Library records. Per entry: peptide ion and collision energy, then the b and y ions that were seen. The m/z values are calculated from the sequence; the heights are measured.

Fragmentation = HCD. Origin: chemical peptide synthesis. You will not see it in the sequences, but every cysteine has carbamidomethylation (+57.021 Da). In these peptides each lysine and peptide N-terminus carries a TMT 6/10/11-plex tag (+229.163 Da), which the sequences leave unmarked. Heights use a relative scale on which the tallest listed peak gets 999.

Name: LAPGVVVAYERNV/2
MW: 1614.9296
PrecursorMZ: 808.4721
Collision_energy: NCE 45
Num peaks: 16
343.25 999 b1
388.23 150 y3
414.29 470 b2
517.27 50 y4
568.37 160 b4
667.43 410 b5
680.34 40 y5
751.37 80 y6
766.50 300 b6
850.44 90 y7
865.57 80 b7
936.61 40 b8
949.51 40 y8
1105.60 50 y10
1202.65 130 y11
1273.69 90 y12

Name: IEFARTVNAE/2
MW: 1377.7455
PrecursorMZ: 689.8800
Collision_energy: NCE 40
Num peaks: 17
148.06 360 y1
219.10 280 y2
333.14 110 y3
343.25 749 b1
345.18 30 y6^2+
423.76 310 b5^2+
454.24 40 y8^2+
472.30 999 b2
474.28 90 b6^2+
523.81 80 b7^2+
580.83 300 b8^2+
616.35 110 b9^2+
619.37 869 b3
689.36 220 y6
760.39 120 y7
907.46 430 y8
1036.51 320 y9

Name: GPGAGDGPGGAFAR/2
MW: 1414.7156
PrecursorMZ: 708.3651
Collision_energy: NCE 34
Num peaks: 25
175.12 170 y1
246.16 20 y2
287.19 220 b1
384.24 20 b2
393.22 20 y3
441.27 30 b3
464.26 10 y4
512.30 50 b4
521.28 20 y5
565.27 50 y13^2+
569.32 30 b5
675.36 40 y7
684.35 799 b6
732.38 999 y8
741.37 80 b7
847.41 20 y9
895.45 20 b9
904.43 40 y10
952.47 30 b10
975.46 20 y11
1023.51 70 b11
1032.49 20 y12
1129.54 100 y13
1170.57 30 b12
1241.61 50 b13